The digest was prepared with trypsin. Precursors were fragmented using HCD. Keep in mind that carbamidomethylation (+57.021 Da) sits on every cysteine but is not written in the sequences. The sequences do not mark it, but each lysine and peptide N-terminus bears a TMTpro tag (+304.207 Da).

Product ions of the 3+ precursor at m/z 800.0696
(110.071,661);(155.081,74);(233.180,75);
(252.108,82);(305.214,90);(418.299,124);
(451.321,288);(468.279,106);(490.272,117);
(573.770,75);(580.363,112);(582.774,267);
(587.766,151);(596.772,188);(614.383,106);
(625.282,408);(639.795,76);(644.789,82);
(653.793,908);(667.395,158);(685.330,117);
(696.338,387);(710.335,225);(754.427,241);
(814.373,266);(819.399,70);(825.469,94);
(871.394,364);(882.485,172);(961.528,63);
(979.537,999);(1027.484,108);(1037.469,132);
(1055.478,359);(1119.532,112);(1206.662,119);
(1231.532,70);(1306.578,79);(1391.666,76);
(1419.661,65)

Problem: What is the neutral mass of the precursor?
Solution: Evaluating 3 × (m/z − 1.00728) gives 2397.187 Da.

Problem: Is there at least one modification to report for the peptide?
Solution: No, none to report.

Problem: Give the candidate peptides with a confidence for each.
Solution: YGCEGPSHGGLPGASSEK [0.99]

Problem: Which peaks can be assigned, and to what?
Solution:
| m/z | ion |
|---|---|
| 110.071 | immonium H |
| 155.081 | GP internal |
| 252.108 | HGG internal |
| 305.214 | tag ion |
| 451.321 | y1 |
| 468.279 | b1 |
| 490.272 | y7^2+ |
| 580.363 | y2 |
| 587.766 | b8-18^2+ |
| 596.772 | b8^2+ |
| 625.282 | b9^2+ |
| 644.789 | b10-18^2+ |
| 653.793 | b10^2+ |
| 667.395 | y3 |
| 685.330 | b3 |
| 710.335 | b11^2+ |
| 754.427 | y4 |
| 814.373 | b4 |
| 825.469 | y5 |
| 871.394 | b5 |
| 882.485 | y6 |
| 961.528 | y7-18 |
| 979.537 | y7 |
| 1027.484 | a7 |
| 1037.469 | b7-18 |
| 1055.478 | b7 |
| 1206.662 | y10 |
| 1306.578 | b10 |
| 1391.666 | a11 |
| 1419.661 | b11 |

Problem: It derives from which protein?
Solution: Nuclear factor NF-kappa-B p100 subunit (NFKB2, Q00653), residues 55 to 72.

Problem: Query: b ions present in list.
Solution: b1, b3, b4, b5, b7, b8, b9, b10 and b11.

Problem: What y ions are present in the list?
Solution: y1, y2, y3, y4, y5, y6, y7 and y10.

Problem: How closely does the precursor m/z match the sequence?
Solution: Referenced to the computed m/z of 800.0699, the error is -0.4 ppm.